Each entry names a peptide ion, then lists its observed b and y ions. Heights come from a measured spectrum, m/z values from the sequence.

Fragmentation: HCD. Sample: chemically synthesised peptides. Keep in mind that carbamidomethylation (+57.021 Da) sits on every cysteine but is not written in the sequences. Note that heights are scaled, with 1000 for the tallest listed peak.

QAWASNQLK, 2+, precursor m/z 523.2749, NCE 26
147.113: 915 [y1]
200.103: 334 [b2]
260.197: 360 [y2]
386.182: 128 [b3]
423.727: 164 [y7^2+]
502.298: 161 [y4]
589.330: 938 [y5]
660.367: 933 [y6]
846.447: 1000 [y7]

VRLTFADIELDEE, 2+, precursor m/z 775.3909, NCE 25
148.060: 389 [y1]
256.177: 66 [b2]
277.103: 419 [y2]
344.711: 5 [b6^2+]
369.261: 46 [b3]
392.130: 496 [y3]
402.224: 71 [b7^2+]
458.766: 178 [b8^2+]
470.309: 113 [b4]
505.214: 320 [y4]
523.287: 479 [b9^2+]
579.830: 164 [b10^2+]
617.377: 154 [b5]
634.257: 199 [y5]
637.343: 400 [b11^2+]
688.414: 235 [b6]
701.864: 159 [b12^2+]
747.341: 43 [y6]
803.441: 505 [b7]
862.368: 15 [y7]
916.525: 668 [b8]
933.405: 23 [y8]
1045.568: 1000 [b9]
1080.473: 13 [y9]
1158.652: 705 [b10]
1181.521: 6 [y10]
1273.679: 565 [b11]
1294.605: 6 [y11]
1402.721: 128 [b12]

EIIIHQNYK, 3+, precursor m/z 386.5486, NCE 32
147.113: 141 [y1]
243.134: 10 [b2]
310.176: 74 [y2]
345.172: 1000 [y5^2+]
401.714: 300 [y6^2+]
424.219: 123 [y3]
458.256: 76 [y7^2+]
514.798: 2 [y8^2+]
552.278: 214 [y4]
689.337: 398 [y5]
802.421: 61 [y6]
915.505: 2 [y7]

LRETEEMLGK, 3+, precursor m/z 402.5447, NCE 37
147.113: 438 [y1]
159.113: 13 [y3^2+]
204.134: 1000 [y2]
250.645: 12 [b4^2+]
270.192: 198 [b2]
315.166: 13 [b5^2+]
317.218: 454 [y3]
399.235: 166 [b3]
448.259: 164 [y4]
500.283: 237 [b4]
577.301: 66 [y5]
629.325: 289 [b5]
758.368: 164 [b6]
889.408: 14 [b7]

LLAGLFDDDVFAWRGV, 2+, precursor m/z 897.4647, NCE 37
118.086: 13 [y1]
227.175: 1000 [b2]
298.213: 110 [b3]
331.209: 337 [y3]
355.234: 375 [b4]
468.318: 23 [b5]
517.288: 392 [y4]
588.325: 446 [y5]
735.394: 655 [y6]
834.462: 797 [y7]
949.489: 487 [y8]
1064.516: 395 [y9]
1179.543: 433 [y10]
1326.611: 446 [y11]
1439.695: 65 [y12]
1496.717: 133 [y13]
1567.754: 139 [y14]

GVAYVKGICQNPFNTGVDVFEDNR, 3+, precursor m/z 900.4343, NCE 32
157.097: 76 [b2]
175.119: 168 [y1]
228.134: 190 [b3]
267.119: 58 [y4^2+]
289.162: 1000 [y2]
391.198: 109 [b4]
404.189: 236 [y3]
490.266: 116 [b5]
533.231: 182 [y4]
595.803: 112 [b11^2+]
680.300: 585 [y5]
779.368: 530 [y6]
788.466: 69 [b8]
894.395: 948 [y7]
948.497: 90 [b9]
993.464: 228 [y8]
1050.485: 839 [y9]
1076.556: 128 [b10]
1151.533: 447 [y10]
1190.599: 445 [b11]
1265.576: 617 [y11]
1412.644: 226 [y12]
1509.697: 183 [y13]

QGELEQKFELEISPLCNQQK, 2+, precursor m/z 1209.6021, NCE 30
275.171: 73 [y2]
315.130: 182 [b3]
403.230: 48 [y3]
428.214: 68 [b4]
517.273: 241 [y4]
557.257: 180 [b5]
677.304: 345 [y5]
685.315: 67 [b6]
813.410: 48 [b7]
887.440: 1000 [y7]
960.479: 43 [b8]
974.472: 981 [y8]
1072.520: 234 [b18^2+]
1087.556: 363 [y9]
1089.521: 140 [b9]
1202.605: 77 [b10]
1216.599: 305 [y10]
1329.683: 252 [y11]
1458.726: 222 [y12]
1605.794: 204 [y13]

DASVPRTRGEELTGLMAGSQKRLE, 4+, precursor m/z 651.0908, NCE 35
148.060: 191 [y1]
187.071: 64 [b2]
254.149: 6 [y6^3+]
261.145: 40 [y2]
273.174: 6 [y4^2+]
274.103: 48 [b3]
337.203: 26 [y5^2+]
380.719: 117 [y6^2+]
409.230: 207 [y7^2+]
417.246: 105 [y3]
442.241: 23 [b8^2+]
444.749: 245 [y8^2+]
470.752: 7 [b9^2+]
471.576: 13 [b13^3+]
510.269: 121 [y9^2+]
535.273: 37 [b10^2+]
545.341: 183 [y4]
566.811: 13 [y10^2+]
595.322: 22 [y11^2+]
599.794: 113 [b11^2+]
645.845: 15 [y12^2+]
659.346: 16 [y18^3+]
673.399: 138 [y5]
702.387: 13 [y13^2+]
706.860: 45 [b13^2+]
727.373: 36 [b7]
735.371: 944 [b14^2+]
743.730: 21 [y20^3+]
760.431: 150 [y6]
781.073: 25 [b22^3+]
791.913: 1000 [b15^2+]
817.453: 455 [y7]
829.443: 11 [y23^3+]
857.433: 344 [b16^2+]
888.490: 315 [y8]
892.952: 53 [b17^2+]
921.462: 79 [b18^2+]
964.978: 18 [b19^2+]
1019.530: 64 [y9]

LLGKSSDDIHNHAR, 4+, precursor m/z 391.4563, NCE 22
175.119: 11 [y1]
192.111: 3 [y3^2+]
227.175: 47 [b2]
246.156: 12 [y2]
249.133: 11 [y4^2+]
249.805: 3 [y6^3+]
288.147: 2 [y7^3+]
317.662: 57 [y5^2+]
326.490: 2 [y8^3+]
351.195: 1 [b7^2+]
355.500: 1 [y9^3+]
356.189: 1 [b10^3+]
374.204: 203 [y6^2+]
383.215: 23 [y3]
384.511: 1 [y10^3+]
394.203: 2 [b11^3+]
408.709: 3 [b8^2+]
427.209: 60 [y11^3+]
431.718: 50 [y7^2+]
439.890: 2 [b12^3+]
446.217: 884 [y12^3+]
483.911: 1000 [y13^3+]
489.231: 24 [y8^2+]
497.258: 67 [y4]
532.747: 59 [y9^2+]
576.263: 379 [y10^2+]
634.317: 22 [y5]
640.311: 18 [y11^2+]
668.821: 50 [y12^2+]
747.401: 2 [y6]
816.410: 10 [b8]
862.428: 1 [y7]
1064.487: 1 [y9]

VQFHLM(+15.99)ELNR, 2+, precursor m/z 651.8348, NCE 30
175.119: 368 [y1]
228.134: 1000 [b2]
289.162: 103 [y2]
375.203: 229 [b3]
402.246: 213 [y3]
464.737: 807 [y7^2+]
512.262: 282 [b4]
531.289: 169 [y4]
538.271: 827 [y8^2+]
602.301: 289 [y9^2+]
625.346: 252 [b5]
678.324: 438 [y5]
791.408: 727 [y6]
901.424: 110 [b7]
928.467: 502 [y7]
1075.535: 663 [y8]
1128.551: 35 [b9]